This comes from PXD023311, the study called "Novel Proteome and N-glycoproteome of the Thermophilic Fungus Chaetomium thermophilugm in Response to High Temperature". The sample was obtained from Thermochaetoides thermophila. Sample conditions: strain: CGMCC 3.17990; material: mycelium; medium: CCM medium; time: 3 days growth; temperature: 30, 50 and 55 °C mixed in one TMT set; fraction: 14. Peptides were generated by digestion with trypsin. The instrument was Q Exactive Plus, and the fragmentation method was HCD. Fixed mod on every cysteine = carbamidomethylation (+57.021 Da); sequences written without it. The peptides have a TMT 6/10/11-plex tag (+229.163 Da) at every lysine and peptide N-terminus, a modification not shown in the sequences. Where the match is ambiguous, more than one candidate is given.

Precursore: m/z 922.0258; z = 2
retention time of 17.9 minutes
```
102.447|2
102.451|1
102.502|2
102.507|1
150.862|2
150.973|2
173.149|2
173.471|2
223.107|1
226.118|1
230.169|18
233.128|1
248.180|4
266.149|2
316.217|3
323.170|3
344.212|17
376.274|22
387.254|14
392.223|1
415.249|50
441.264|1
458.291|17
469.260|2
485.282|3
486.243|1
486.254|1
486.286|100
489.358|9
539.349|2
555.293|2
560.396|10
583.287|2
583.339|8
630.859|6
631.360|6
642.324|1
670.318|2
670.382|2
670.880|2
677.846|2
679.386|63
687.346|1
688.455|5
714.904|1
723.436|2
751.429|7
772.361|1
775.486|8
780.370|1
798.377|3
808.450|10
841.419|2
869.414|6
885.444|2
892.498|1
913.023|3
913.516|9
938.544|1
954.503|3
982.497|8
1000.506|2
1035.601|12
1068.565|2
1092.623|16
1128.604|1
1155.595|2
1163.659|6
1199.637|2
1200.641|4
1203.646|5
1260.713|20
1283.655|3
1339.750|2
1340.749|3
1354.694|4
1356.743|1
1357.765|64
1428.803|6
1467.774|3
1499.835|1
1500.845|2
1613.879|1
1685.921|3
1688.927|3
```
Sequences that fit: {"NAAPPAGPYSQAIK": 0.99}
Molecular formula: C78[13C]8H137N19[15N]2O23
Calculated mass: 1842.0405 Da
Bonds covered: 13 of 13
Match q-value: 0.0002
Organism: Chaetomium thermophilum
Observed mass: 1842.037 Da
Annotated peaks: 226.118 internal PAG, 230.169 intact tag, 266.149 internal APP, 316.217 a1, 323.170 internal PPAG, 344.212 b1, 376.274 y1, 387.254 a2, 415.249 b2, 458.291 a3, 469.260 b3-NH3, 486.286 b3, 489.358 y2, 560.396 y3, 583.287 internal PPAGPY, 583.339 b4, 630.859 y10²⁺, 631.360 y10²⁺ isotope, 670.382 y11-H2O²⁺, 670.880 y11-H2O²⁺ isotope, 679.386 y11²⁺, 688.455 y4, 714.904 y12²⁺, 723.436 a6, 751.429 b6, 775.486 y5, 808.450 b7, 913.023 prec-H2O²⁺, 913.516 prec-NH3²⁺, 938.544 y6, 1035.601 y7, 1068.565 b9, 1092.623 y8, 1155.595 b10, 1163.659 y9, 1260.713 y10, 1283.655 b11, 1339.750 y11-H2O, 1340.749 y11-NH3, 1354.694 b12, 1357.765 y11, 1428.803 y12, 1467.774 b13, 1499.835 y13, 1500.845 y13 isotope